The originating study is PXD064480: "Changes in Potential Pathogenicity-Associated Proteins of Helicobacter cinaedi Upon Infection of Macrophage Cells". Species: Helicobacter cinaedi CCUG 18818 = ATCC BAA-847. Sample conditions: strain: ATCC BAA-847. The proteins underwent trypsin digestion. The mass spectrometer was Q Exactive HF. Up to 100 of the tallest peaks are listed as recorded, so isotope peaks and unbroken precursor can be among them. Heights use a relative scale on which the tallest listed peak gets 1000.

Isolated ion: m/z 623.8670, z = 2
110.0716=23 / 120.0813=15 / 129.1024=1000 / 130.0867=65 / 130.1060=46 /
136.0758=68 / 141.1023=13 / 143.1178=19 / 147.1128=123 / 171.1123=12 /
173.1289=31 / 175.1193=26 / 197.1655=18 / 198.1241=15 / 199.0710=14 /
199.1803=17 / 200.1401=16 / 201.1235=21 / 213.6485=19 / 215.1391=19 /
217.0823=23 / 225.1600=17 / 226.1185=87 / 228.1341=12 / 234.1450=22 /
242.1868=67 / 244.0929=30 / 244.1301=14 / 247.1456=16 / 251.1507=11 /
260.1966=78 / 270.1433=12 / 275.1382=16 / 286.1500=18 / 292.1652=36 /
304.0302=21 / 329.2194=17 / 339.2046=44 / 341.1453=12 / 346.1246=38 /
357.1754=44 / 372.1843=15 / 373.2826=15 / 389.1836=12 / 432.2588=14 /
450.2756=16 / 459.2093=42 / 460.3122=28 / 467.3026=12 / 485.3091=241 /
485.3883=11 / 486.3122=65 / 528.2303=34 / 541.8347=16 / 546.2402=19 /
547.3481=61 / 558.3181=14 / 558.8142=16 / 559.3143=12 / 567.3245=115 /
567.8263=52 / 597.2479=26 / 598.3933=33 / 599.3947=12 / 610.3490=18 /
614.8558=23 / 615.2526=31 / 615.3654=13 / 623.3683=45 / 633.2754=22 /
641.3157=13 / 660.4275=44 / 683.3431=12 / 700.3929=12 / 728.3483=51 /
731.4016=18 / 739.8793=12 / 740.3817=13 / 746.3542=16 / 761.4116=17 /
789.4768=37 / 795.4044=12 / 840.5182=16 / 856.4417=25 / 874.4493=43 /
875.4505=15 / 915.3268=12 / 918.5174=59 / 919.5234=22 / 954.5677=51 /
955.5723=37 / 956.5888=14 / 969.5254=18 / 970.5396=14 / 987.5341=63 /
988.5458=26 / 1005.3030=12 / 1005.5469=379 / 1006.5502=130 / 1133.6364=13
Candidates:
- IKSEEISSIIK: 99%
Monoisotopic mass: 1245.7180 Da; Precursor error: +1.1 ppm; Intensity explained: 61%; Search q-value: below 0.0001; Observed mass: 1245.719 Da; Residues whose order the peaks leave open: none
Identified fragments: 129.1024 -> y1-H2O | 130.0867 -> y1-NH3 | 130.1060 -> y1-H2O isotope | 147.1128 -> y1 | 225.1600 -> b2-NH3 | 242.1868 -> b2 | 260.1966 -> y2 | 329.2194 -> b3 | 346.1246 -> int SEE | 373.2826 -> y3 | 459.2093 -> int SEEI | 460.3122 -> y4 | 547.3481 -> y5 | 558.3181 -> y10-H2O^2+ | 558.8142 -> y10-NH3^2+ | 559.3143 -> y10-NH3^2+ isotope | 567.3245 -> y10^2+ | 567.8263 -> y10^2+ isotope | 614.8558 -> parent-H2O^2+ | 660.4275 -> y6 | 700.3929 -> b6 | 789.4768 -> y7 | 856.4417 -> b8-H2O | 874.4493 -> b8 | 875.4505 -> b8 isotope | 918.5174 -> y8 | 919.5234 -> y8 isotope | 969.5254 -> b9-H2O | 987.5341 -> b9 | 988.5458 -> b9 isotope | 1005.5469 -> y9 | 1006.5502 -> y9 isotope | 1133.6364 -> y10